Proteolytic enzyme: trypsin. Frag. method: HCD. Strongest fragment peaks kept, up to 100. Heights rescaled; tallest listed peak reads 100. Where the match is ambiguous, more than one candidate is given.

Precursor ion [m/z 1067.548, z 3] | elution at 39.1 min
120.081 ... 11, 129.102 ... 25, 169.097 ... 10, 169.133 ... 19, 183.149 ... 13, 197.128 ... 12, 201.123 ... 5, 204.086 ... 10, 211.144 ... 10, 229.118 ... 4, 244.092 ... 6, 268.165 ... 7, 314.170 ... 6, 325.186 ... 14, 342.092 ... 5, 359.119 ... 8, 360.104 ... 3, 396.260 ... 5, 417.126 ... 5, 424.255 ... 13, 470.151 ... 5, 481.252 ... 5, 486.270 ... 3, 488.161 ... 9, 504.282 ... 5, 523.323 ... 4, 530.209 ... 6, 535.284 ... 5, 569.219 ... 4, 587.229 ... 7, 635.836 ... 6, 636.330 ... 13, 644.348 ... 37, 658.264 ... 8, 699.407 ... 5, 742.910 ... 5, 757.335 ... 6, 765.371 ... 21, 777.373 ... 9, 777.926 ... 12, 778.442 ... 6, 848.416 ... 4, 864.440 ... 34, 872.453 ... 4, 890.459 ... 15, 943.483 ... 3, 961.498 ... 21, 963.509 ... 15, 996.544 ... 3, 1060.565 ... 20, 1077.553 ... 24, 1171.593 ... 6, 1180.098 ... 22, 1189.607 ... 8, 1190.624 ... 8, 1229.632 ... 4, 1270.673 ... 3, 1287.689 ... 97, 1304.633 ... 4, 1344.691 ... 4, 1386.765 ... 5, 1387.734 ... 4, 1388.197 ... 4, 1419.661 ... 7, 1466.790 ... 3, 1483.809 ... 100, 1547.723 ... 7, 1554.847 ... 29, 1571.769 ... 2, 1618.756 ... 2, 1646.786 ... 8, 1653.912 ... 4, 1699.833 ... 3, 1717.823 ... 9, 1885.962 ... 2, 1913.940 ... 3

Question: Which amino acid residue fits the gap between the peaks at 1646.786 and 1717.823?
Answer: The gap equals 71.037 and corresponds to alanine (A), which has a residue mass of 71.037.

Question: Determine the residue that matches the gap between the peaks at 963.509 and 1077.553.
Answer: The observed gap, 114.044, agrees with the residue mass of asparagine (N), 114.043.

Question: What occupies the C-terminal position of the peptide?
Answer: Arginine, symbol R.

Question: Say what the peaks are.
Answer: 535.284 -> y5, 636.330 -> y6 +T, 765.371 -> y7 +E, 864.440 -> y8 +V, 963.509 -> y9 +V, 1077.553 -> y10 +N, 1190.624 -> y11 +L, 1287.689 -> y12 +P, 644.348 -> y12++, 1386.765 -> y13 +V, 1483.809 -> y14 +P, 1554.847 -> y15 +A, 777.926 -> y15++, 1653.912 -> y16 +V, 504.282 -> b4, 777.373 -> b7 +SDA, 890.459 -> b8 +L, 961.498 -> b9 +A, 481.252 -> b9++, 1060.565 -> b10 +V, 1189.607 -> b11 +E, 1304.633 -> b12 +D, 1419.661 -> b13 +D, 1547.723 -> b14 +Q, 1646.786 -> b15 +V, 1717.823 -> b16 +A, 1913.940 -> b18 +PV, 635.836 -> y12-NH3++, 1466.790 -> y14-NH3, 486.270 -> b4-H2O, 872.453 -> b8-H2O, 943.483 -> b9-H2O, 1171.593 -> b11-H2O, 1885.962 -> a18, 169.097 -> int. AP, 169.133 -> int. PV-CO, 183.149 -> int. PL-CO, 197.128 -> int. PV, 201.123 -> int. LS, 211.144 -> int. PL, 229.118 -> int. VE, 244.092 -> int. DQ, 268.165 -> int. VAP, 325.186 -> int. PLN, 342.092 -> int. EDD-H2O, 359.119 -> int. DDQ, 360.104 -> int. EDD, 424.255 -> int. VPLN, 488.161 -> int. EDDQ, 523.323 -> int. PLNVV, 120.081 -> immonium F

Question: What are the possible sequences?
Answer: DFKLSDALAVEDDQVAPVPLNVVETSSSVR
P(correct): 99%

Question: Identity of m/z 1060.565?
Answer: Ion b10 is the peak at m/z 1060.565: the first 10 residues (DFKLSDALAV), charge 1+.

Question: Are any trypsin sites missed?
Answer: 1 missed: after K3.

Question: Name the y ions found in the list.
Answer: y5, y6, y7, y8, y9, y10, y11, y12, y13, y14, y15 and y16.

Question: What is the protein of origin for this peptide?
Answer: Kinectin (KTN1, Q86UP2), residues 83 to 112.